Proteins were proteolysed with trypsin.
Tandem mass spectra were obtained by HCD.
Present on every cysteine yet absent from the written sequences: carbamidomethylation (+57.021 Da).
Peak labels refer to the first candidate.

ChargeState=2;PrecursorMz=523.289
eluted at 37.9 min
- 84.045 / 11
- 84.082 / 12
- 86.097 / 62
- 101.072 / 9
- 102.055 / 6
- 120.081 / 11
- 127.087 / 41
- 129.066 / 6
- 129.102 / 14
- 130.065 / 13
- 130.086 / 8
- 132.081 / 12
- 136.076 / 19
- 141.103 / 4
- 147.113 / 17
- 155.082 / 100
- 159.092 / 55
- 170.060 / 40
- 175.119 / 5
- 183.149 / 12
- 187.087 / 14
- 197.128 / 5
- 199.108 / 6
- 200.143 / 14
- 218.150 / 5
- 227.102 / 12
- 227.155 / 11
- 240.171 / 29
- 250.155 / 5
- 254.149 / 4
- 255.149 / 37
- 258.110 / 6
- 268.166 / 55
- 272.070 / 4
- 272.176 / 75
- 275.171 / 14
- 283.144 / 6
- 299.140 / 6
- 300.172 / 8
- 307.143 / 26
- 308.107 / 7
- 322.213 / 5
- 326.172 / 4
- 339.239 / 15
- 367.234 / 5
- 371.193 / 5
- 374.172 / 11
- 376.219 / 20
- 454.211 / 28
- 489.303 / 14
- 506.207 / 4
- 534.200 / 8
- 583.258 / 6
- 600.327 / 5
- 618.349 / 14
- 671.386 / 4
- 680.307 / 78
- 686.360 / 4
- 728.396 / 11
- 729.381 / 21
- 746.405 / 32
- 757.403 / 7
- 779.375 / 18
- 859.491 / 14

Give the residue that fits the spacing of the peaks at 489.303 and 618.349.
Peak-to-peak difference 129.046; matches glutamate (E), residue mass 129.043.

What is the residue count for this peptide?
Its length is 9 residues.

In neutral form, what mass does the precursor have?
Evaluating 2 × (m/z − 1.00728) gives 1044.563 Da.

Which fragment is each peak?
272.18 = a2 | 86.10 = immonium L/I | 159.09 = immonium W | 746.41 = y7 | 729.38 = y7-NH3 | 376.22 = y4 | 147.11 = y1 | 129.10 = y1-H2O | 859.49 = y8 | 275.17 = y3 | 618.35 = y6 | 489.30 = y5 | 84.08 = immonium K-NH3 | 84.05 = immonium E-H2O | 728.40 = y7-H2O | 101.07 = immonium Q | 300.17 = b2 | 130.09 = y1-NH3 | 102.06 = immonium E | 218.15 = y2 | 371.19 = int IQE

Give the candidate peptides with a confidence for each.
WIQELTGAK (almost certain)
Another precursor seems to contribute: GPIVPEFCK [z=2] - 155.08 = b2 | 268.17 = b3 | 307.14 = y2 | 367.23 = b4 | 454.21 = y3 | 583.26 = y4 | 680.31 = y5 | 779.38 = y6